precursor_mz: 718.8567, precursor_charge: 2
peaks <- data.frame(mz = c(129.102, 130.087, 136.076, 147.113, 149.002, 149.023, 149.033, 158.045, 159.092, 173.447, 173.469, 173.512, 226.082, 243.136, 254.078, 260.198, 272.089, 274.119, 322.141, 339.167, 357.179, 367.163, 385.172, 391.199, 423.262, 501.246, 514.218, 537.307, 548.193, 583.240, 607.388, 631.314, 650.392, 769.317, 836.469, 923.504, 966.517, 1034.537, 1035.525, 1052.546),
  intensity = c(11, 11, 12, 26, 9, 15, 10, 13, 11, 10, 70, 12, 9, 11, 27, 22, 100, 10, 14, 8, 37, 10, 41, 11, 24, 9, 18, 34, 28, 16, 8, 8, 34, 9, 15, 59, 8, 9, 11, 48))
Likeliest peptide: [+27.9949]-ENLESWLNYLK
ID confidence: fairly high
Modifications: formylation on the N-terminus
Theoretical neutral mass: 1435.6983 Da
Mass error: +0.3 ppm
Explained intensity: 75%
Cleavages seen: 10 of 10
Source protein: Guanine nucleotide-binding protein-like 3 (GNL3, Q9BVP2)
Protein positions: 186-196
Precursor neutral mass: 1435.699 Da
Order not fixed by the main ion series: none
Identified fragments: 272.089 = b2, 923.504 = y7, 1052.546 = y8, 385.172 = b3, 357.179 = a3, 650.392 = y5, 537.307 = y4, 254.078 = b2-18, 147.113 = y1, 423.262 = y3, 260.198 = y2, 514.218 = b4, 583.240 = b5-18, 836.469 = y6, 158.045 = b1, 136.076 = immonium Y, 391.199 = LNY internal, 1035.525 = y8-17, 130.087 = y1-17, 159.092 = immonium W, 129.102 = y1-18, 243.136 = LE internal, 367.163 = b3-18, 274.119 = SW internal, 1034.537 = y8-18, 501.246 = SWLN internal, 769.317 = b6-18

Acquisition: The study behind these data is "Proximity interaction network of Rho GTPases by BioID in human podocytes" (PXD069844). The sample was sourced from Homo sapiens. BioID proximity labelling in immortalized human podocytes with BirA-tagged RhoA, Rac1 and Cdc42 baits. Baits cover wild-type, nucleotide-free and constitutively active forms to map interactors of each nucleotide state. Recorded for this sample: material: immortalized podocytes, streptavidin pulldown; treatment: BioID bait Rac1; genotype: nucleotide-free mutant. enzyme=trypsin. Acquisition was done on Orbitrap Fusion.